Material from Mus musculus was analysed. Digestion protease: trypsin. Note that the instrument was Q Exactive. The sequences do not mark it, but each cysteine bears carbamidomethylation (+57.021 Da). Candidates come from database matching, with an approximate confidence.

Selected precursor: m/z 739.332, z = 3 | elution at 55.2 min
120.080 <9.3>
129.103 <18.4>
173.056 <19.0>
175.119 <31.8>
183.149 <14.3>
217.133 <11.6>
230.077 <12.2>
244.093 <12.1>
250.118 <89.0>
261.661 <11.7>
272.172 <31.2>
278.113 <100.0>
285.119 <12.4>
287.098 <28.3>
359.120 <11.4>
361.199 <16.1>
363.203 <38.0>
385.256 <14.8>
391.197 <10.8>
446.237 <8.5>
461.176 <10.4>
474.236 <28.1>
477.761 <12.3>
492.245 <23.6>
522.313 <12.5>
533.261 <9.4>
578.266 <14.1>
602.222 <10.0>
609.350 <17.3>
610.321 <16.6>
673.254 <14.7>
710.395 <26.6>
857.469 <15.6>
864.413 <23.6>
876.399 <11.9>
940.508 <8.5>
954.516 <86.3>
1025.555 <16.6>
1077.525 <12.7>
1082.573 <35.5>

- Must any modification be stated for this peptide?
  Modified: yes (cyclisation to pyroglutamate on the N-terminus and phosphorylation on S2).

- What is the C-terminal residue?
  R, arginine.

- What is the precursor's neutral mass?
  2214.974 Da, the result of (m/z minus 1.00728) times 3.

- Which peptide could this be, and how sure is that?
  (-17.03)-QS(+79.97)PLTYEDHGAPFTSHLPR (prob. 99%)

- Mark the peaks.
  120.080,F immonium
175.119,y1
261.661,y4^2
272.172,y2
278.113,b3-H3PO4
385.256,y3
391.197,b4-H3PO4
477.761,y8^2
492.245,b5-H3PO4
522.313,y4
609.350,y5
610.321,y11^2
710.395,y6
857.469,y7
864.413,y15^2
954.516,y8
1025.555,y9
1082.573,y10